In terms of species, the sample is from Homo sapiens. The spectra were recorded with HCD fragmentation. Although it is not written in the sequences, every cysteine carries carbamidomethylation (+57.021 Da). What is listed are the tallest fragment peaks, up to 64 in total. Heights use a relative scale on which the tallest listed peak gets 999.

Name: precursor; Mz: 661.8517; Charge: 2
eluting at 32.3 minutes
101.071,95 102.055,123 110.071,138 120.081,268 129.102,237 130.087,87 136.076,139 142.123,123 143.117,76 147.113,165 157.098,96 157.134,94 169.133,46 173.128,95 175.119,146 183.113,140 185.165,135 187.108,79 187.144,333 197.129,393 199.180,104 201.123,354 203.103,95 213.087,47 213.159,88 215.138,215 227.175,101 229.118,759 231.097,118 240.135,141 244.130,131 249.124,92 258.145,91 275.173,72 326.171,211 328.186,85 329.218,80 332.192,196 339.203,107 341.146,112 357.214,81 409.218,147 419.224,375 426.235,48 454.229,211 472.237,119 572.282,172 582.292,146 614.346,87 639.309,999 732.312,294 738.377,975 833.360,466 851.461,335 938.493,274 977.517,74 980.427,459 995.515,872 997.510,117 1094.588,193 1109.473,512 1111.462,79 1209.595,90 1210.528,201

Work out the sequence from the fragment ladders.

The precursor's neutral mass is 1321.689 Da, given m/z 661.8517 and charge 2+.

Starting from water plus a proton (19.018), the y series reads from the C-terminus:
y1 147.113: +128.095 = K
y2 275.173: +128.060 = Q
y3 332.192: +57.019 = G
y4 419.224: +87.032 = S
y5 582.292: +163.068 = Y
y6 639.309: +57.017 = G
y7 738.377: +99.068 = V
y8 851.461: +113.084 = L/I
y9 938.493: +87.032 = S
y10 995.515: +57.022 = G
y11 1094.588: +99.073 = V
From the final y ion to the whole peptide (MH+): 228.11 = maybe D + L/I, or E + V, or M + P; order not shown

b ions, from the N-terminus, starting at a proton (1.007):
b2 229.118: +228.111 = maybe D + L/I, or E + V, or M + P; order not shown
b3 328.186: +99.068 = V
b5 472.237: +144.051 = maybe G + S; order not shown

Putting the steps together: [228.111]VGSLVGYSGQK. This is not a full sequence. L = Leu or Ile.

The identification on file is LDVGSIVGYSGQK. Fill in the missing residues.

228.111: LD, 228.111 by calculation
The peptide's calculated mass is 1321.688 Da.

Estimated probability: 0.99
Annotated peaks: {"immonium Q": 101.071, "y(1)-H2O": 129.102, "y(1)-NH3": 130.087, "immonium Y": 136.076, "y(1)": 147.113, "VG internal": 157.098, "IV-CO internal": 185.165, "a(2)": 201.123, "IV internal": 213.159, "b(2)": 229.118, "VGS internal": 244.130, "y(2)-NH3": 258.145, "y(2)": 275.173, "b(3)": 328.186, "y(3)": 332.192, "VGSI internal": 357.214, "y(4)": 419.224, "y(8)(2+)": 426.235, "b(5)-H2O": 454.229, "b(5)": 472.237, "y(5)": 582.292, "y(6)": 639.309, "y(7)": 738.377, "y(8)": 851.461, "y(9)": 938.493, "y(10)": 995.515, "y(11)": 1094.588}